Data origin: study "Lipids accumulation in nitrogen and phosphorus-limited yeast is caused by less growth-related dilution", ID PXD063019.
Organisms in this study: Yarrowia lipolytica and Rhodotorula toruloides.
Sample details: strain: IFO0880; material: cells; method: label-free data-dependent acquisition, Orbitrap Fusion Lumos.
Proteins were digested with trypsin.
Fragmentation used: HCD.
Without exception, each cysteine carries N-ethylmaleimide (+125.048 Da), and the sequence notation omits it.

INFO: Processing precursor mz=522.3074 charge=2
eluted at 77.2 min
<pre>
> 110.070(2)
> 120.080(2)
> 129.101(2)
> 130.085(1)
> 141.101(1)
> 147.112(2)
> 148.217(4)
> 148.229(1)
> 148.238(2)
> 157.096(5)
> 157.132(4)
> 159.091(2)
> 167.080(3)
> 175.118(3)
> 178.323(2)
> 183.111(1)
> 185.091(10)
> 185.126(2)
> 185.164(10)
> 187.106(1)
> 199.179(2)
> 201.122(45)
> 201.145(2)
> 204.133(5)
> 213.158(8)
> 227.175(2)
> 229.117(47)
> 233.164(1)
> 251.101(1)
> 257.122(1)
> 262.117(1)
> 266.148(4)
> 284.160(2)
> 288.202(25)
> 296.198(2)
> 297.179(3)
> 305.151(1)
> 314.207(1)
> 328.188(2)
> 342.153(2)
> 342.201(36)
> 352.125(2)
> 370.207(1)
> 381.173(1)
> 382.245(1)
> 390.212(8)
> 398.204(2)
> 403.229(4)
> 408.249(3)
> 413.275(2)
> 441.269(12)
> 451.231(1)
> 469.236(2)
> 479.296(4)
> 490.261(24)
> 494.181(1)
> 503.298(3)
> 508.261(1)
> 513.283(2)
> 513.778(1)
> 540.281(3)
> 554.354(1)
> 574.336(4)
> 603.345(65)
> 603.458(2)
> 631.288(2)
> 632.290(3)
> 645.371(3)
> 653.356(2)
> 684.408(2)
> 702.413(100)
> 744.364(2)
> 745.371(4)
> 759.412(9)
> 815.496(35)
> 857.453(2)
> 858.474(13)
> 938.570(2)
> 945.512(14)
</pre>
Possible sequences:
1. DLIVLSDLR - 99%
Modified residues: none
Monoisotopic mass: 1042.6023 Da
Precursor mass error: -1.9 ppm
Intensity explained: 72%
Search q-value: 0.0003
Neutral mass: 1042.600 Da
Residues the ladder does not order: D1-L2
Ions assigned: y1 at 175.12, y2 at 288.20, y3 at 403.23, y4 at 490.26, y5 at 603.35, y6 at 702.41, y7 at 815.50, y7++ at 408.25, b2 at 229.12, b3 at 342.20, b4 at 441.27, b5 at 554.35, y6-H2O at 684.41, a2 at 201.12, a3 at 314.21, a4 at 413.28, int(IV-CO) at 185.16, int(LI-CO) at 199.18, int(IV) at 213.16, int(LI) at 227.18